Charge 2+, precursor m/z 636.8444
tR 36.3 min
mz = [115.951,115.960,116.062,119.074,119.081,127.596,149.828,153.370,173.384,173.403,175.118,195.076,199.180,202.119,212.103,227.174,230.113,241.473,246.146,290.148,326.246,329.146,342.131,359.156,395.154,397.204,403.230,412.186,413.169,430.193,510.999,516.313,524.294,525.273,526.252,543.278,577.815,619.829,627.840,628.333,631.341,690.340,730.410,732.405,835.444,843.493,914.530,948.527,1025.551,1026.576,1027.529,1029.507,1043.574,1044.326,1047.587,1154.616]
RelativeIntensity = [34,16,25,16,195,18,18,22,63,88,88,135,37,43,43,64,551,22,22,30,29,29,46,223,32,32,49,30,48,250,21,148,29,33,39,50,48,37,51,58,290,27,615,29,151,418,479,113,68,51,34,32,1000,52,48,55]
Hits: {"TQEAIVDLLDR": "99%"}
PTMs: none
Elemental formula: C54H93N15O20
Calculated mass: 1271.6721 Da
Error: +1.7 ppm
Backbone bonds with an ion: 9 of 10
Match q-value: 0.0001
Organism: Ferrimicrobium acidiphilum
Precursor neutral mass: 1271.674 Da
Explained peaks: {"y9": 1043.574, "y6": 730.410, "b2": 230.113, "y8": 914.530, "y7": 843.493, "y5": 631.341, "b4": 430.193, "b3": 359.156, "y4": 516.313, "y1": 175.118, "internal LL": 227.174, "precursor-NH3++": 628.333, "precursor-H2O++": 627.840, "b5": 543.278, "y3": 403.230, "b4-NH3": 413.169, "b3-NH3": 342.131, "a2": 202.119, "b2-H2O": 212.103, "b5-NH3": 526.252, "internal LL-CO": 199.180, "y2": 290.148, "b4-H2O": 412.186, "internal QEA": 329.146}

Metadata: Biological source: Ferrimicrobium acidiphilum DSM 19497. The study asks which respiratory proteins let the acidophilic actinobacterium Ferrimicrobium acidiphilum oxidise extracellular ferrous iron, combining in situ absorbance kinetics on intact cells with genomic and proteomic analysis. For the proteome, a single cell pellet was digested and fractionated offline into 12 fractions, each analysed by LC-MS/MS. Conditions of this sample: run type: fraction series; strain: DSM 19497; material: cells; fraction: basic reverse phase fraction 06. Protease used: trypsin. These are HCD spectra acquired on Orbitrap Fusion.